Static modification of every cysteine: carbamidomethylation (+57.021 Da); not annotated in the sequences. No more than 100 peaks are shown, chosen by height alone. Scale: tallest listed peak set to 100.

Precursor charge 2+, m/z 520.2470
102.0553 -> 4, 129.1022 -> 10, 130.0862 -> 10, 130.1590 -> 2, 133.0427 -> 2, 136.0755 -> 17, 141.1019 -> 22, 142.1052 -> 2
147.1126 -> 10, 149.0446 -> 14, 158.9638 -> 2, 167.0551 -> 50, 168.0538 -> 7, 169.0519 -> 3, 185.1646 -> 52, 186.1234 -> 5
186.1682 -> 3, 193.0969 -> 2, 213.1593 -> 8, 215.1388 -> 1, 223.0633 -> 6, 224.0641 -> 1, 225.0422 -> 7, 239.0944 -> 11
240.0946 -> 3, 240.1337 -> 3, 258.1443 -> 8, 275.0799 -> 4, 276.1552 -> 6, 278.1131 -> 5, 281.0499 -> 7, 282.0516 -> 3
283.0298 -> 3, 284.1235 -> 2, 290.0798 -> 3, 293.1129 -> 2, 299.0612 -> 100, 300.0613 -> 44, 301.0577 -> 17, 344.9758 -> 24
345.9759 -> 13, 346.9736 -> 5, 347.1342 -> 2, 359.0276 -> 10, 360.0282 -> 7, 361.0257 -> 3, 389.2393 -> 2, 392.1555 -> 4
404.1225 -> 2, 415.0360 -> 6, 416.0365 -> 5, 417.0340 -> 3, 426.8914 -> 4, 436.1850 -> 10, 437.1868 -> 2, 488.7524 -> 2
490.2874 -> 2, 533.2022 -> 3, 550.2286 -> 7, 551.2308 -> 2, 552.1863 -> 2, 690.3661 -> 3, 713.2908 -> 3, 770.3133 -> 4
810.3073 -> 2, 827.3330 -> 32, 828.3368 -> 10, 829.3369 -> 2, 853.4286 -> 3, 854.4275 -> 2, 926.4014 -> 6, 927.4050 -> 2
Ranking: {"IVGGYNCEK": 0.99}
Formula: C44H70N12O15S; Monoisotopic mass: 1038.4804 Da; Matched intensity: 35%; Backbone bonds with an ion: 8 of 8; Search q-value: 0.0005; Species: Rattus norvegicus
Peak annotations:
- 102.0553: immonium E
- 129.1022: y(1)-H2O
- 130.0862: y(1)-NH3
- 133.0427: immonium C(cam)
- 136.0755: immonium Y
- 147.1126: y(1)
- 185.1646: a(2)
- 186.1682: a(2) iso1
- 213.1593: b(2)
- 258.1443: y(2)-H2O
- 276.1552: y(2)
- 278.1131: internal GGY
- 392.1555: internal GGYN
- 404.1225: internal NCE
- 436.1850: y(3)
- 437.1868: y(3) iso1
- 533.2022: y(4)-NH3
- 550.2286: y(4)
- 551.2308: y(4) iso1
- 713.2908: y(5)
- 770.3133: y(6)
- 810.3073: y(7)-NH3
- 827.3330: y(7)
- 828.3368: y(7) iso1
- 829.3369: y(7) iso2
- 926.4014: y(8)
- 927.4050: y(8) iso1

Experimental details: The sample originates from Rattus norvegicus. Conditions of this sample: method: nanoLC-MS/MS, data-dependent acquisition, label-free. The peptides come from proteins digested with trypsin.